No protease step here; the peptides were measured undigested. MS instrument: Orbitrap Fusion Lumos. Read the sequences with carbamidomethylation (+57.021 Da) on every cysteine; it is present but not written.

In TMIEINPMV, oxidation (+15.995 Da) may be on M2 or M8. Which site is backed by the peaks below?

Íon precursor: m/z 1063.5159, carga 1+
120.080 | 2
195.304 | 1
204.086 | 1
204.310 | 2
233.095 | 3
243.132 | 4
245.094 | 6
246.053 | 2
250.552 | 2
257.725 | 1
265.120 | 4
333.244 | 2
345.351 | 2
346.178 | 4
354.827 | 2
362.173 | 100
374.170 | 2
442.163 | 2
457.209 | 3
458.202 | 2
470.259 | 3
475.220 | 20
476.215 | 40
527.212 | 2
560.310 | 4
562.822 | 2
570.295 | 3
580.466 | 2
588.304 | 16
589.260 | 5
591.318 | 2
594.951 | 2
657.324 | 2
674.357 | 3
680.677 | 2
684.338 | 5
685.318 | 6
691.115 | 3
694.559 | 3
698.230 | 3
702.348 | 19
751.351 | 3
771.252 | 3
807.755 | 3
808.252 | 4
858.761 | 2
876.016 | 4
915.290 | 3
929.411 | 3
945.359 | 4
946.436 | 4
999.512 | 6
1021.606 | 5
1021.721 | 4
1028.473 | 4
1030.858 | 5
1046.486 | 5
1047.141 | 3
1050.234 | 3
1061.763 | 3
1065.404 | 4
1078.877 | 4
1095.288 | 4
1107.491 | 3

Take b4+ at 475.220, y4+ at 476.215 and b5+ at 588.304: this evidence fits M8 and not M2. The modification is located at M8, i.e. TMIEINPM[+15.9949]V.

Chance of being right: 99%
Ion assignments: 233.095 -> b2+, 243.132 -> internal IE, 245.094 -> internal PM[+15.9949], 265.120 -> y2+, 346.178 -> b3+, 362.173 -> y3+, 374.170 -> internal MIE, 457.209 -> b4-H2O+, 458.202 -> y4-H2O+, 470.259 -> internal IEIN, 475.220 -> b4+, 476.215 -> y4+, 560.310 -> a5+, 570.295 -> b5-H2O+, 588.304 -> b5+, 684.338 -> b6-H2O+, 685.318 -> b6-NH3+, 702.348 -> b6+, 929.411 -> b8-NH3+, 946.436 -> b8+, 999.512 -> parent-CH4SO+, 1046.486 -> parent-NH3+